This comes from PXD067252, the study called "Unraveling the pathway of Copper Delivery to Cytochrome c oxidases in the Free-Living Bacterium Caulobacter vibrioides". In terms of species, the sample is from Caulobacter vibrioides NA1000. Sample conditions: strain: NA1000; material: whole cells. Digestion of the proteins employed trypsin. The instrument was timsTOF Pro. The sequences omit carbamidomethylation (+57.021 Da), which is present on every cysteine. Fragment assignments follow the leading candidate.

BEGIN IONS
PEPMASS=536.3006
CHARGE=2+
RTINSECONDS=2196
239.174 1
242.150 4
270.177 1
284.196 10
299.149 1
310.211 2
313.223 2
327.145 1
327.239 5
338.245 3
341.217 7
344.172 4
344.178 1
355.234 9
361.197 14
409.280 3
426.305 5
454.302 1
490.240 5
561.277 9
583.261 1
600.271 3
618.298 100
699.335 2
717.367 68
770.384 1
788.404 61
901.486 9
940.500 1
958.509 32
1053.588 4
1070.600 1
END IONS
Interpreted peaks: 361.197: y2, 490.240: y3, 561.277: y4, 618.298: y5, 717.367: y6, 788.404: y7, 901.486: y8, 958.509: y9, 284.196: b3, 355.234: b4, 454.302: b5, 344.172: y2-17, 940.500: y9-18, 327.239: a4, 426.305: a5, 242.150: internal GLA, 341.217: internal GLAV
Top hit: IGLAVGAEWR (confident, 99%)
Calculated mass: 1070.5873 Da | Precursor mass error: -0.6 ppm | Cleavages seen: 8 of 9 | Precursor neutral mass: 1070.587 Da | Order not fixed by the main ion series: W9-R10